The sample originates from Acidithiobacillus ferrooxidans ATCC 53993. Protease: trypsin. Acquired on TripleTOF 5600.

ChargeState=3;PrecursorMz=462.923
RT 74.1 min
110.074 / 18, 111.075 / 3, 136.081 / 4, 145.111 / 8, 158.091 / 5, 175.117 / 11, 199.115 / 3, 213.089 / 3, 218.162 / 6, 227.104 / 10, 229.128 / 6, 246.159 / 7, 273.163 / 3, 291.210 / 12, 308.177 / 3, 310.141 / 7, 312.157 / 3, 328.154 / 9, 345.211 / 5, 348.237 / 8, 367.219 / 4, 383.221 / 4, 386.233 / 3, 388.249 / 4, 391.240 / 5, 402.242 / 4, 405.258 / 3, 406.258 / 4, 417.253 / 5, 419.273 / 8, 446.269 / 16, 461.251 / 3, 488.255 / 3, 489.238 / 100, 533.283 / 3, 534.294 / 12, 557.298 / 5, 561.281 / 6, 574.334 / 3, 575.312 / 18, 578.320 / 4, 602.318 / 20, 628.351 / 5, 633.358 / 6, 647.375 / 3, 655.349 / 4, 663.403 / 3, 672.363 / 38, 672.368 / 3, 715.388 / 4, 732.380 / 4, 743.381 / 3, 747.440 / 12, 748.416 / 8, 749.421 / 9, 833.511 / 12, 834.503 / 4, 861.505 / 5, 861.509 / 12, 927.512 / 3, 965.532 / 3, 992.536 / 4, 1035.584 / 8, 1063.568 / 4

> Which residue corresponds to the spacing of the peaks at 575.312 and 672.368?
For a gap of 97.056, the match is proline (P), with residue mass 97.053.

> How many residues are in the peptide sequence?
Residue count: 12.

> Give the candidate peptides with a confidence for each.
- (itraq4)-TAGDILPETVAR | secure

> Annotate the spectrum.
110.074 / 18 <?>, 111.075 / 3 <?>, 136.081 / 4 <?>, 145.111 / 8 <?>, 158.091 / 5 <y1-17>, 175.117 / 11 <y1>, 199.115 / 3 <?>, 213.089 / 3 <?>, 218.162 / 6 <a1>, 227.104 / 10 <?>, 229.128 / 6 <y2-17>, 246.159 / 7 <b1>, 273.163 / 3 <?>, 291.210 / 12 <?>, 308.177 / 3 <?>, 310.141 / 7 <?>, 312.157 / 3 <?>, 328.154 / 9 <?>, 345.211 / 5 <?>, 348.237 / 8 <?>, 367.219 / 4 <?>, 383.221 / 4 <?>, 386.233 / 3 <?>, 388.249 / 4 <?>, 391.240 / 5 <?>, 402.242 / 4 <?>, 405.258 / 3 <?>, 406.258 / 4 <?>, 417.253 / 5 <?>, 419.273 / 8 <?>, 446.269 / 16 <y4>, 461.251 / 3 <?>, 488.255 / 3 <?>, 489.238 / 100 <b4>, 533.283 / 3 <?>, 534.294 / 12 <?>, 557.298 / 5 <y5-18>, 561.281 / 6 <?>, 574.334 / 3 <?>, 575.312 / 18 <y5>, 578.320 / 4 <?>, 602.318 / 20 <b5>, 628.351 / 5 <?>, 633.358 / 6 <?>, 647.375 / 3 <?>, 655.349 / 4 <?>, 663.403 / 3 <?>, 672.363 / 38 <?>, 672.368 / 3 <y6>, 715.388 / 4 <?>, 732.380 / 4 <?>, 743.381 / 3 <?>, 747.440 / 12 <?>, 748.416 / 8 <?>, 749.421 / 9 <?>, 833.511 / 12 <?>, 834.503 / 4 <?>, 861.505 / 5 <?>, 861.509 / 12 <?>, 927.512 / 3 <?>, 965.532 / 3 <?>, 992.536 / 4 <?>, 1035.584 / 8 <?>, 1063.568 / 4 <?>

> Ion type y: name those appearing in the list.
y1, y4, y5 and y6.

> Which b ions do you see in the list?
b1, b4 and b5.

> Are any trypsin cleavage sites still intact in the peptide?
There are none.

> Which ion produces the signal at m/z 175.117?
m/z 175.117 is y1: the last residue (R), charge 1+.